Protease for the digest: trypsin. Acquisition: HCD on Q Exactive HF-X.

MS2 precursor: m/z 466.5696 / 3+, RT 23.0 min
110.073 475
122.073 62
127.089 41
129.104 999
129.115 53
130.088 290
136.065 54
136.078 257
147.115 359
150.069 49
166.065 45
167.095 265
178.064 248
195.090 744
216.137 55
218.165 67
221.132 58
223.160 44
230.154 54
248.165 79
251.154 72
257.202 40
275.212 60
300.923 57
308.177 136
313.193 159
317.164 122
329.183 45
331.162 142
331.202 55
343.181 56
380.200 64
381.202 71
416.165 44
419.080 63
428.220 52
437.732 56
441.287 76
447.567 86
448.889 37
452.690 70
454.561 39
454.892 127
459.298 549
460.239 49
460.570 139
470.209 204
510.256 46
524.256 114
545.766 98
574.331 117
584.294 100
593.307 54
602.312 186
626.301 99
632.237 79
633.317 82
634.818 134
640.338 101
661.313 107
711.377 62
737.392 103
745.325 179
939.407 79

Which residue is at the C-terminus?
Lysine, K.

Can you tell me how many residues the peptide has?
12 residues long.

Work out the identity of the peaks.
mz,ion
147.115,y1
275.212,y2
459.298,y4
230.154,y4 2+
574.331,y5
737.392,y6
437.732,y7 2+
545.766,y9 2+
602.312,y10 2+
447.567,y11 3+
195.090,b2
308.177,b3
524.256,b5
661.313,b6
331.162,b6 2+
939.407,b8
470.209,b8 2+
626.301,b11 2+
129.104,y1-H2O
130.088,y1-NH3
257.202,y2-H2O
441.287,y4-H2O
593.307,y10-H2O 2+
167.095,a2
633.317,a6
460.570,prec-H2O 3+
216.137,internal SK
223.160,internal HL-CO
251.154,internal HL
313.193,internal PSK
416.165,internal DHY
428.220,internal DPSK
110.073,imm. H
136.078,imm. Y

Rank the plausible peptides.
* GHLTDHYDPSKK (confidence 0.90)